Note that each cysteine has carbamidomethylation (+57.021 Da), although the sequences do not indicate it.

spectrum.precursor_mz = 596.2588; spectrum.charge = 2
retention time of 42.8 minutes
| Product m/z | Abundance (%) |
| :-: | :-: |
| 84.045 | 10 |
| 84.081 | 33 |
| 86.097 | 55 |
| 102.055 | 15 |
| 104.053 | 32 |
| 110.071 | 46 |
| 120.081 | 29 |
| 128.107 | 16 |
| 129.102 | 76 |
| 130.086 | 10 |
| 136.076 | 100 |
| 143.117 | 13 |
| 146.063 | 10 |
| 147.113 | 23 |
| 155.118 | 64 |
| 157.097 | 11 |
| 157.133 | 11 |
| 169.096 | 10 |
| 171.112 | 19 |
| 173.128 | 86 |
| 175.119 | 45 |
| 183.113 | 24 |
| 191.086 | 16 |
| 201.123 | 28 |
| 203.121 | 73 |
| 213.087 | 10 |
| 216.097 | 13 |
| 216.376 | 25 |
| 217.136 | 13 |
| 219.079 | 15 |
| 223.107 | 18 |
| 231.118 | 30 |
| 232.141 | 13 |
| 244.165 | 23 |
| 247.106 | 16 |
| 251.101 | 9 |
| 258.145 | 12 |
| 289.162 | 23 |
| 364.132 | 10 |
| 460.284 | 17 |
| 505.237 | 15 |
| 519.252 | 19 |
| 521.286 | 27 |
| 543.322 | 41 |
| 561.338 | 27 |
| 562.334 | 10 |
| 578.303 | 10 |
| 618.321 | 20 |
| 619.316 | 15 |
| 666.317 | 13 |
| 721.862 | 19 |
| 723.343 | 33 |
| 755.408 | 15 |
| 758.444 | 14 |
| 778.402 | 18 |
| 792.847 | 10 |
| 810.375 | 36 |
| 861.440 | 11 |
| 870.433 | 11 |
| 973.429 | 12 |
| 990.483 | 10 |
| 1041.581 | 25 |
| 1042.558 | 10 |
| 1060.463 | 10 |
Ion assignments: 175.119 (y1+ +R) | 232.141 (y2+ +G) | 519.252 (y5+ +SAE) | 666.317 (y6+ +F) | 723.343 (y7+ +G) | 810.375 (y8+ +S) | 973.429 (y9+ +Y) | 1060.463 (y10+ +S) | 219.079 (b2+ +MS) | 364.132 (b3-H2O+) | 191.086 (a2+) | 84.045 (immonium E-H2O) | 102.055 (immonium E) | 104.053 (immonium M) | 120.081 (immonium F) | 136.076 (immonium Y)
Proposed sequence: MSYSGFSAEGR
Match probability: 99%
Modifications: none
Monoisotopic mass: 1190.5026 Da
Precursor error: +0.4 ppm
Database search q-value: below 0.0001
Organism: Mus musculus
Measured neutral mass: 1190.503 Da

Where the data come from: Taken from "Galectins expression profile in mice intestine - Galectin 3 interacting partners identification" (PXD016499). The biological material was derived from Mus musculus. Sample details: strain: C57BL/6; material: jejunum enterocytes. The proteins had been digested by trypsin. These are HCD spectra.